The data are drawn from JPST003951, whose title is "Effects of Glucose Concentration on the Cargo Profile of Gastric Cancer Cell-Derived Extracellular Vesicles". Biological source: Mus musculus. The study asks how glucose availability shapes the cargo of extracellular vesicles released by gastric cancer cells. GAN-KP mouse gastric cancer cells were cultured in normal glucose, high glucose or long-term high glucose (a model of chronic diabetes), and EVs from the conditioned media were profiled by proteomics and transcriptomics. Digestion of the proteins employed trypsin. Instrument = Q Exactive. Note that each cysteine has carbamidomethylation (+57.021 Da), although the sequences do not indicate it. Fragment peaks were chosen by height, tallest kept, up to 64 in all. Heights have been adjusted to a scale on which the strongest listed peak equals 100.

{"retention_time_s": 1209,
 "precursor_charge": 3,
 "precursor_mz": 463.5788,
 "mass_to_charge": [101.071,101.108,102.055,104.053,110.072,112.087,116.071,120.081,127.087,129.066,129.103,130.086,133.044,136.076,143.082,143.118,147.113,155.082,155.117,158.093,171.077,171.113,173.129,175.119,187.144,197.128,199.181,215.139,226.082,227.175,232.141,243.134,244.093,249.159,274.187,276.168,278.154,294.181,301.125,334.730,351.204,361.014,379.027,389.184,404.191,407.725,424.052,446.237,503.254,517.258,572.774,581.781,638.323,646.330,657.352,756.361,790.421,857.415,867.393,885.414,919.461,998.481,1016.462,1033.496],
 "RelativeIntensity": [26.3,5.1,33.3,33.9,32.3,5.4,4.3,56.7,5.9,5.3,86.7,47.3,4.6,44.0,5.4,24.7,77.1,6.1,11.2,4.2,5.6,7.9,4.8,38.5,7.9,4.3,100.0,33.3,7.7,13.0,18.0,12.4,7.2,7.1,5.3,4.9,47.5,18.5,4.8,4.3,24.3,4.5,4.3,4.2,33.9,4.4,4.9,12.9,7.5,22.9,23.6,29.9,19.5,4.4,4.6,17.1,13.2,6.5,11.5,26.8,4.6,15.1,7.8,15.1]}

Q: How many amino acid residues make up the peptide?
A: Residues: 11.

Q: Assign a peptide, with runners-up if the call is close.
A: {"LLENENRLEMK": 0.99}

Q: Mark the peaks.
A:
- a2, 199.181
- y1-H2O, 129.103
- y1, 147.113
- y2, 278.154
- y1-NH3, 130.086
- Imm-M, 104.053
- Imm-E, 102.055
- y9²⁺, 581.781
- y9-H2O²⁺, 572.774
- y8²⁺, 517.258
- y10²⁺, 638.323
- y8, 1033.496
- y6, 790.421
- b2, 227.175
- y4-NH3, 503.254
- Imm-R-NH3, 112.087
- Imm-K, 101.108
- y7, 919.461
- y3-H2O, 389.184

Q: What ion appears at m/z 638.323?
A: The identity of the m/z 638.323 peak is y10²⁺: the last 10 residues (LENENRLEMK), charge 2+.

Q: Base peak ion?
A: The peak at m/z 199.181 belongs to a2, i.e. the first 2 residues (LL), charge 1+, minus CO.

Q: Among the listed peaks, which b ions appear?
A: b2.